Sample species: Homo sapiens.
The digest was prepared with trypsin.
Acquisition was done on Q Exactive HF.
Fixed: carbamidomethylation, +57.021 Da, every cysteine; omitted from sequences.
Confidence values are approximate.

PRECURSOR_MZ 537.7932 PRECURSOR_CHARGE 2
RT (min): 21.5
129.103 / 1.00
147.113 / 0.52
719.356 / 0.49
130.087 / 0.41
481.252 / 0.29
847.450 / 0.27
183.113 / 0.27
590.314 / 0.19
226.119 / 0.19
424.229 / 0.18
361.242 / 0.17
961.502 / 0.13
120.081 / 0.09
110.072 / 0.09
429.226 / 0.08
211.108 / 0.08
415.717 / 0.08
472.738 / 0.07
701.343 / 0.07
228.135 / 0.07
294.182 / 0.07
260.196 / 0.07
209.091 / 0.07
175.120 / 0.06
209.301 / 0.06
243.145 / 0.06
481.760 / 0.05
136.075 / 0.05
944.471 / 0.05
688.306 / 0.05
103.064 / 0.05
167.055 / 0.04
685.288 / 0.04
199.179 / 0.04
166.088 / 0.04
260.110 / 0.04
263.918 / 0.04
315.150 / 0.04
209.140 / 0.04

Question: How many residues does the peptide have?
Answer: Its length is 9 residues.

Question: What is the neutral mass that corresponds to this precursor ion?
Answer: 1073.572 Da, i.e. (m/z − 1.00728) × 2.

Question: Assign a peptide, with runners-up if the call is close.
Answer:
  LNKENDTLK - 99%

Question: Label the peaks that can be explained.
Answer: y1-H2O+ = 129.103, y1-NH3+ = 130.087, y1+ = 147.113, b2-NH3+ = 211.108, b2+ = 228.135, internal NK = 243.145, y2+ = 260.196, y3+ = 361.242, y7-NH3++ = 415.717, y7++ = 424.229, y8-NH3++ = 472.738, y8++ = 481.252, y5+ = 590.314, y6-H2O+ = 701.343, y6+ = 719.356, y7+ = 847.450, y8-NH3+ = 944.471, y8+ = 961.502

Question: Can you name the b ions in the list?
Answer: b2.

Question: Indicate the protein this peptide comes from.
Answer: Golgi reassembly-stacking protein 1 (GORASP1, Q9BQQ3), residues 48 to 56.